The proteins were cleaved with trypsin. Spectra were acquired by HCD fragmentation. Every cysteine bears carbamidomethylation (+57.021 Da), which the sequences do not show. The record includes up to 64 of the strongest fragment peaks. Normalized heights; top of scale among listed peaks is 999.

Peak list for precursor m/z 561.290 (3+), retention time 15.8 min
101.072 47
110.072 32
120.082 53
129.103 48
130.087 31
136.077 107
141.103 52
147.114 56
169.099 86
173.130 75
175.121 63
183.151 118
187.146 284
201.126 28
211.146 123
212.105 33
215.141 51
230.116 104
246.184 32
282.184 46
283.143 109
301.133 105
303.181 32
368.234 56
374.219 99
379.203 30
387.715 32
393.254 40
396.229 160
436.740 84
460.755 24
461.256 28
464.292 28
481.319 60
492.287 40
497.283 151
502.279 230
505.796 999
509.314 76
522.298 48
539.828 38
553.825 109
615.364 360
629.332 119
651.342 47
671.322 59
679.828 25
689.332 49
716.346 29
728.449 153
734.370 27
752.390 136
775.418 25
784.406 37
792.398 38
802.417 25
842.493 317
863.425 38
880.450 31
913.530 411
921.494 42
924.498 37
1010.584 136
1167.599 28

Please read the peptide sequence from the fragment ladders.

In neutral form, the 3+ precursor at m/z 561.290 has a mass of 1680.848 Da.

With water plus a proton (19.018) as the starting point, the y ladder from the C-terminus reads:
y1 147.114: +128.096 = K
y2 246.184: +99.070 = V
y3 393.254: +147.070 = F
y4 522.298: +129.044 = E
y5 651.342: +129.044 = E
y6 752.390: +101.048 = T
y7 880.450: +128.060 = Q
y(n) 1167.599: +287.149 = possibly M + R
Beyond the last y ion, up to the whole peptide (MH+): 514.26 = residues not identified by this step

Beginning at a proton (1.007), read the b ions from the N-terminus:
b2 215.141: +214.134 = possibly L/I + T
b(n) 689.332: +474.191 = residues not identified by this step
b(n) 802.417: +113.085 = L/I

Joining the ladders at b 215.141 and y 1167.599: 300.12 = possibly H + Y, or N + W
Joining the ladders at b 689.332 and y 1167.599: 174.07 = a mass that would fit S + S

These steps get as far as (214.134 Da)(300.12 Da)(174.07 Da)LQTEEFVK, leaving the gaps open. Mass does not tell L from I, so L stands for either.

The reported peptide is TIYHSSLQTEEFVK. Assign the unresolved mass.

The gap of 214.134 is TI, calculated 214.132.
The gap of 300.12 is YH, calculated 300.122.
The gap of 174.07 is SS, calculated 174.064.
The peptide's calculated mass is 1680.836 Da.

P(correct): 99%
Peak assignments: y1 at 147.114, y2 at 246.184, y3 at 393.254, y4 at 522.298, y5 at 651.342, y6 at 752.390, y7 at 880.450, y10 at 1167.599, y12²⁺ at 734.370, b2 at 215.141, b6 at 689.332, b7 at 802.417, y1-H2O at 129.103, y1-NH3 at 130.087, y7-NH3 at 863.425, b6-H2O at 671.322, b7-H2O at 784.406, a2 at 187.146, imm. Q at 101.072, imm. H at 110.072, imm. F at 120.082, imm. Y at 136.077